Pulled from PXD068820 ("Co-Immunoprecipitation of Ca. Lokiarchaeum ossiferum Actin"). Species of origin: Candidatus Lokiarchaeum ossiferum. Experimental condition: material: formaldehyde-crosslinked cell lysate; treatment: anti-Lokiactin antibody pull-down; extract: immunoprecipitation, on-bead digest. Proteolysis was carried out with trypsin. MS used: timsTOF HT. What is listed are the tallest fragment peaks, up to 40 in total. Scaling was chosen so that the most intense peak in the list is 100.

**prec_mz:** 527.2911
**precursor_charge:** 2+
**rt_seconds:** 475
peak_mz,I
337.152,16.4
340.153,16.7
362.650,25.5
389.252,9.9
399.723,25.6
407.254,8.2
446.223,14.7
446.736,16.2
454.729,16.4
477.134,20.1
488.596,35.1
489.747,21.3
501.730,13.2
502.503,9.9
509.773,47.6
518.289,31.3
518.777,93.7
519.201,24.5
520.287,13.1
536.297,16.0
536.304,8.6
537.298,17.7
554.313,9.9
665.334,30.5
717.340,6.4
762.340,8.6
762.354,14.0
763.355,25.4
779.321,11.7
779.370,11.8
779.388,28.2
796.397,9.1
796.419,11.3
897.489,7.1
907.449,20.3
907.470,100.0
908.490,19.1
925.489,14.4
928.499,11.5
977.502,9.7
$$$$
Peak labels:
389.252  y3
407.254  b3
518.289  y4
518.777  precursor-17^2
536.297  b4
665.334  b5
762.354  b6-17
779.388  b6
897.489  y7
907.470  b7
Peptide matches:
1. RHLEENKK - very strong, 98%
Mods: none
Chemical formula: C44H76N16O14
Monoisotopic mass: 1052.5727 Da
Mass error: -4.8 ppm
Matched intensity: 40%
Backbone bonds with an ion: 6 of 7
Observed mass: 1052.568 Da